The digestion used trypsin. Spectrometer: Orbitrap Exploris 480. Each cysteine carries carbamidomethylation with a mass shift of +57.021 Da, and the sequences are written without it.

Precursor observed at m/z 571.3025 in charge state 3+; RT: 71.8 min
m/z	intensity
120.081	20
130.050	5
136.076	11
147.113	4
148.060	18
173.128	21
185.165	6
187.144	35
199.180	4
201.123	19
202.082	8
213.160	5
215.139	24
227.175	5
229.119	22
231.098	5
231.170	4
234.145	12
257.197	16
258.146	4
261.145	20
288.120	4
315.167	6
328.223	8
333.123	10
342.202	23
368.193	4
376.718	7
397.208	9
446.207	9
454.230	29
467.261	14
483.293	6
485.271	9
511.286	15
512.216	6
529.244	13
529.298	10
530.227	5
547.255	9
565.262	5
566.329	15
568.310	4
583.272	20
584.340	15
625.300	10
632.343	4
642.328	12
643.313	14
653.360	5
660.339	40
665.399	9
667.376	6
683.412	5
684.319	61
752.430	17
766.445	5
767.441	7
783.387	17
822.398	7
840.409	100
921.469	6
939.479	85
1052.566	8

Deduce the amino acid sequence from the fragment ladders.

Precursor: m/z 571.3025; charge: 3+; neutral mass: 1710.886 Da.

The y series goes from the C-terminus, and its starting value is water plus a proton (19.018):
y1 147.113: +128.095 = K
y2 234.145: +87.032 = S
y3 397.208: +163.063 = Y
y4 454.230: +57.022 = G
y5 583.272: +129.042 = E
y6 684.319: +101.047 = T
y7 783.387: +99.068 = V
y8 840.409: +57.022 = G
y9 939.479: +99.070 = V
y10 1052.566: +113.087 = L/I
From: last y ion; to: whole peptide (MH+); difference: 659.33 = an unresolved gap

b series, N-terminal end first, starting from the mass of a proton (1.007):
b2 215.139: +214.132 = maybe L/I + T; order not shown
b3 328.223: +113.084 = L/I
b5 529.298: +201.075 = maybe N + S; order not shown
b6 660.339: +131.041 = M

Partial sequence: (214.132 Da)L(201.075 Da)MLVGVTEGYSK. L stands for leucine or isoleucine, which have the same mass.

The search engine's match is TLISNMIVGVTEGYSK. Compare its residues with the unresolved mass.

214.132 = TL (calculated 214.132)
201.075 = SN (calculated 201.075)
Calculated mass 1710.886 Da; observed 1710.886 Da.

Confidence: high
Fragment assignments:
mz,ion
147.113,y1
234.145,y2
397.208,y3
454.230,y4
583.272,y5
684.319,y6
783.387,y7
840.409,y8
939.479,y9
1052.566,y10
215.139,b2
328.223,b3
529.298,b5
660.339,b6
565.262,y5-H2O
822.398,y8-H2O
921.469,y9-H2O
511.286,b5-H2O
642.328,b6-H2O
643.313,b6-NH3
187.144,a2
632.343,a6
173.128,int. IS-CO
185.165,int. IV-CO
199.180,int. LI-CO
201.123,int. IS
202.082,int. SN
213.160,int. IV
227.175,int. LI
231.098,int. TE
258.146,int. GVT
288.120,int. TEG
315.167,int. ISN
333.123,int. SNM
446.207,int. ISNM
136.076,immonium Y